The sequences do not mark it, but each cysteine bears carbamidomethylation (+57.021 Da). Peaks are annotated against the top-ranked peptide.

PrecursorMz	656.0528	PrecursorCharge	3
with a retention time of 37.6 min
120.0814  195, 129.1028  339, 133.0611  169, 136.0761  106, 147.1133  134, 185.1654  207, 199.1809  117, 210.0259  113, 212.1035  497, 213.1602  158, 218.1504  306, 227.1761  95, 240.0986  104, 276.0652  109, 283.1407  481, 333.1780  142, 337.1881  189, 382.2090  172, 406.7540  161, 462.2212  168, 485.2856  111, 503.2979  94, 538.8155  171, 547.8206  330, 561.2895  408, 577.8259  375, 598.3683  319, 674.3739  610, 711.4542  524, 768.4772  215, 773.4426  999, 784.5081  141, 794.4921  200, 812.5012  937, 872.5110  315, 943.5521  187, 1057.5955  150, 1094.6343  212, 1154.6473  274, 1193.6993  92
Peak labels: y7 = 773.4426, b7 = 812.5012, y6 = 674.3739, b6 = 711.4542, int PN = 212.1035, int PNA = 283.1407, y5 = 561.2895, y11 2+ = 577.8259, y1-H2O = 129.1028, b10 2+ = 547.8206, b5 = 598.3683, y8 = 872.5110, y2 = 218.1504, y11 = 1154.6473, b10 = 1094.6343, int VI-CO = 185.1654, b7-H2O = 794.4921, y9 = 943.5521, int PNAV = 382.2090, b10-H2O 2+ = 538.8155, y4 = 462.2212, b7 2+ = 406.7540, int VI = 213.1602, y10 = 1057.5955, y3 = 333.1780, a7 = 784.5081, y1 = 147.1133, int LL-CO = 199.1809, b4 = 485.2856, int LL = 227.1761, b9-H2O 2+ = 503.2979, b11 = 1193.6993
Best match: SRQLLLTPNAVVIVEDAK
Est. probability: 0.99
Modifications: none
Chemical formula: C87H152N24O27
Theoretical neutral mass: 1965.1259 Da
Error: +5.4 ppm
Explained intensity: 89%
Protein: Unconventional myosin-Ic (MYO1C, O00159)
Location: 937-954
Species: Homo sapiens
Neutral mass: 1965.137 Da
Order taken from the database: S1-L4

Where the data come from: The sample was prepared from Homo sapiens. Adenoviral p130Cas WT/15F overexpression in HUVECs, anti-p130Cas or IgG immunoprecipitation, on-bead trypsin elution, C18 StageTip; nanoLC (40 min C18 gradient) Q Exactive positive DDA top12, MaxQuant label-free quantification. Sample conditions: strain: HUVEC; material: endothelial cell lysate immunoprecipitate; treatment: VEGF; time: 60 min; method: nanoLC-MS/MS Q Exactive, label-free DDA. Enzyme used for proteolysis: trypsin. Fragmented by HCD.